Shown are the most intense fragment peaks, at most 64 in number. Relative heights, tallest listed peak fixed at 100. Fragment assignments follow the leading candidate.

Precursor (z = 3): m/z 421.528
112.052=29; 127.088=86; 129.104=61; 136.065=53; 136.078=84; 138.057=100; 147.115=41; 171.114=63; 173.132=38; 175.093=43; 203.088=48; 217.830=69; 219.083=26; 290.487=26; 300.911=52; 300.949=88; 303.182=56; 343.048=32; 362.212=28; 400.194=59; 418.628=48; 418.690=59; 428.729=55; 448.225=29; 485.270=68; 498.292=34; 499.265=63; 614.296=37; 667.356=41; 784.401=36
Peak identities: 147.115 (y(1)); 362.212 (y(3)); 499.265 (y(4)); 614.296 (y(5)); 784.401 (y(7)); 203.088 (b(2)); 129.104 (y(1)-H2O); 448.225 (y(8)-H2O^2); 175.093 (a(2)); 400.194 (parent-CH4SO^3)
Candidate peptides:
1) AMM[+15.9949]EAVDHNTK	low
2) AM[+15.9949]MEAVDHNTK	low
The peaks do not settle the modification site.
Measured neutral mass: 1261.562 Da

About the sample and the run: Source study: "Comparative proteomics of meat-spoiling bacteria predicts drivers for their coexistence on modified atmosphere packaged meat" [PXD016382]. Sample conditions: material: bacterial cells; medium: meat simulation medium; time: exponential growth phase. Enzymatic digestion was performed using trypsin. Mass spectrometer: Q Exactive HF-X. Fragmentation method: HCD.